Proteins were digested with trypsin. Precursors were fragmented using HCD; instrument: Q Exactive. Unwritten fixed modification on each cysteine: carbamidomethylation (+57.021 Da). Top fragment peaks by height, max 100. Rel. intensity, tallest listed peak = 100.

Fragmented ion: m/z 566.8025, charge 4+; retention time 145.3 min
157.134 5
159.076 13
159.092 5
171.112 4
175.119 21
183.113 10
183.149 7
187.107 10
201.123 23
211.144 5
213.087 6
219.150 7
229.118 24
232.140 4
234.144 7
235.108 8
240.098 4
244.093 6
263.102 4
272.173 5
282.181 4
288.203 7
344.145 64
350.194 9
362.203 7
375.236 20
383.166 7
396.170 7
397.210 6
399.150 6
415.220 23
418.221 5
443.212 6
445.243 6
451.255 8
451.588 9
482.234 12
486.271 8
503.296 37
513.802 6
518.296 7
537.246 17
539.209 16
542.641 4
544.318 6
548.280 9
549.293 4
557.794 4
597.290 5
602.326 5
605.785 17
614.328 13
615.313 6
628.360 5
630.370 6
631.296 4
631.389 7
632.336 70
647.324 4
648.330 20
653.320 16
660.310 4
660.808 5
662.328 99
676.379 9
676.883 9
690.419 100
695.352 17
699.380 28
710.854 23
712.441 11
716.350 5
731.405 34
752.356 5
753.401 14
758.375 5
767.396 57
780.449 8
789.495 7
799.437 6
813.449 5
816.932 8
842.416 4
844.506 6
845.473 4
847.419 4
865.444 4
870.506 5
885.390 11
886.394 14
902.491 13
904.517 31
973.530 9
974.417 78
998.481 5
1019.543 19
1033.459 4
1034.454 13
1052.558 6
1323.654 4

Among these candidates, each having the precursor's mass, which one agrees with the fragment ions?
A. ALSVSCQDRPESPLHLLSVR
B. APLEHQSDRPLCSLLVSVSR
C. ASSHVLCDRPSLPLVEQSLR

Candidate C: ASSHVLCDRPSLPLVEQSLR. The matched b and y ions number 1 for A, 4 for B and 15 for C.

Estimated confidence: very high, 99%
Annotation: 159.076 b2, 175.119 y1, 288.203 y2, 375.236 y3, 383.166 b4, 482.234 b5, 486.271 y4-NH3, 503.296 y4, 605.785 b11++, 614.328 y5-H2O, 615.313 y5-NH3, 632.336 y5, 653.320 b12-H2O++, 662.328 b12++, 710.854 b13++, 731.405 y6, 767.396 b14++, 816.932 b15++, 1323.654 b12
Probable second peptide in the scan: LDDVPLAYVK (2+, m/z 566.82): 229.118 b2, 344.145 b3, 443.212 b4, 690.419 y6, 904.517 y8, 1019.543 y9